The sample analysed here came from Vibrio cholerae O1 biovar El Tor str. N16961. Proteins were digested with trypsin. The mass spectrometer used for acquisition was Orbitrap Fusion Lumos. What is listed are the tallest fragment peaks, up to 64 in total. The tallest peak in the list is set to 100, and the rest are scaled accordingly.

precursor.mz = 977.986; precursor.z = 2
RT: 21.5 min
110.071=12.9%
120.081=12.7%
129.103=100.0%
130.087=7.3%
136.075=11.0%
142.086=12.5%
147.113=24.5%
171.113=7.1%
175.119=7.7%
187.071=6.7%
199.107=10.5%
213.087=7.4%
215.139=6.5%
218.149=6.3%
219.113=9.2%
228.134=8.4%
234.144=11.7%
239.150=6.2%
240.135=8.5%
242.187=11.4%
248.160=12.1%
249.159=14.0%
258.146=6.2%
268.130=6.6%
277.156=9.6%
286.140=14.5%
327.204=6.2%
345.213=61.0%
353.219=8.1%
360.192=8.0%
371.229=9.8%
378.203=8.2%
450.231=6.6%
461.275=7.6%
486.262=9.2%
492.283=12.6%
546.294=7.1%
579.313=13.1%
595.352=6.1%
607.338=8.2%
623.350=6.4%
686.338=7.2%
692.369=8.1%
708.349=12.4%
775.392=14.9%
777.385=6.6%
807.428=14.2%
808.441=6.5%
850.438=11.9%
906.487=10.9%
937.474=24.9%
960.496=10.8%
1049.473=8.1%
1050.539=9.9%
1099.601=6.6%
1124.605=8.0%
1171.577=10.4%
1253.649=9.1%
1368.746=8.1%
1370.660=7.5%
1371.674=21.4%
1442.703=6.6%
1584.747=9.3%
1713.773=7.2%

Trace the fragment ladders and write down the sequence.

Converting the precursor at m/z 977.986 (2+) to neutral mass gives 1953.957 Da.

y series (read from the C-terminus; start 19.018, water plus a proton):
y1 147.113: +128.095 = K
y2 248.160: +101.047 = T
y3 345.213: +97.053 = P
y4 492.283: +147.070 = F
y5 579.313: +87.030 = S
y6 708.349: +129.036 = E
y7 807.428: +99.079 = V
y8 906.487: +99.059 = V
y10 1124.605: +218.118 = a gap, perhaps A + F
y11 1253.649: +129.044 = E
y? 1584.747: +331.098 = an open gap
y? 1713.773: +129.026 = E
Intact peptide (MH+) less the final y ion: 241.19 = a gap, perhaps K + L/I

b ions: N-terminus first, starting mass one proton (1.007):
b2 242.187: +241.180 = a gap, perhaps K + L/I
b3 371.229: +129.042 = E
b4 486.262: +115.033 = D
b? 1049.473: +563.211 = an open gap

Joining the ladders at b 486.262 and y 1253.649: 216.06 = a gap, perhaps D + T, or E + S

Putting the steps together: <gap 241.180>ED<gap 216.06>E<gap 218.118>VVESFPTK. This is not a full sequence.

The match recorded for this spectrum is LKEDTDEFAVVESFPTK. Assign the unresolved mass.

LK weighs 241.179, for the gap of 241.180.
TD weighs 216.075, for the gap of 216.06.
FA weighs 218.106, for the gap of 218.118.
Its calculated mass is 1953.957 Da, and the precursor gives 1953.957.

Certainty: very strong, 99%
Assignments:
- y1-H2O, 129.103
- y3, 345.213
- y1, 147.113
- y7, 807.428
- y5, 579.313
- imm F, 120.081
- y4, 492.283
- y6, 708.349
- y2, 248.160
- b2, 242.187
- y8, 906.487
- y9-NH3, 960.496
- b3, 371.229
- y14, 1584.747
- b4, 486.262
- y11, 1253.649
- b3-H2O, 353.219
- b9, 1049.473
- y10, 1124.605
- y1-NH3, 130.087
- y15, 1713.773
- y3-H2O, 327.204